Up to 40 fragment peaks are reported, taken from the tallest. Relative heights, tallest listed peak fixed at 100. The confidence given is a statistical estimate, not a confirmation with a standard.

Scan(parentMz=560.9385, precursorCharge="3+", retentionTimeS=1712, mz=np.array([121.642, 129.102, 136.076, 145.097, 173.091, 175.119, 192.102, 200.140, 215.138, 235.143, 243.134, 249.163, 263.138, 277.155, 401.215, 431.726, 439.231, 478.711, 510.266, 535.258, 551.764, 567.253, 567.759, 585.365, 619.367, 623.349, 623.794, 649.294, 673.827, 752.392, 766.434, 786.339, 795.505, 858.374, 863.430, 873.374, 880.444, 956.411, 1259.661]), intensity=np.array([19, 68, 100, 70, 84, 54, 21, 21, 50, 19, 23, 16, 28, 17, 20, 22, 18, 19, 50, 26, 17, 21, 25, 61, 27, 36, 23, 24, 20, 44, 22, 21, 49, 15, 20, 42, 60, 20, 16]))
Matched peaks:
175.119 → y1 +R
649.294 → y6
786.339 → y7 +H
873.374 → y8 +S
567.253 → y10++ +IM[Oxidation]
623.794 → y11++ +L
173.091 → b2 +TA
956.411 → y9-CH4SO
145.097 → a2
136.076 → immonium Y
567.759 → y10++ isotope
Candidates:
#1 TAVYLIM[Oxidation]SHDSSQGR, confident
Mods: oxidation on M7 | Formula: C70H113N21O25S | Calculated mass: 1679.7937 Da | Bonds covered: 7 of 14 | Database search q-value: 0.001 | Organism: Aspergillus brasiliensis | Order taken from the database: T1-A2, V3-Y4, I6-M7, D10-G14
Likely co-fragmented peptide: LEQEIATYR (2+, m/z 561.79): b2 243.134, y3 439.231, y4 510.266, y5 623.349, y6 752.392, y7 880.444

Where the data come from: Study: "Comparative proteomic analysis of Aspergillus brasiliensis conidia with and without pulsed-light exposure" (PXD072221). The sample was prepared from Aspergillus brasiliensis CBS 101740. Sample conditions: strain: CBS 101740; material: conidia; treatment: untreated control; dose: 0 J/cm2. Protease used: trypsin. The instrument was Q Exactive HF.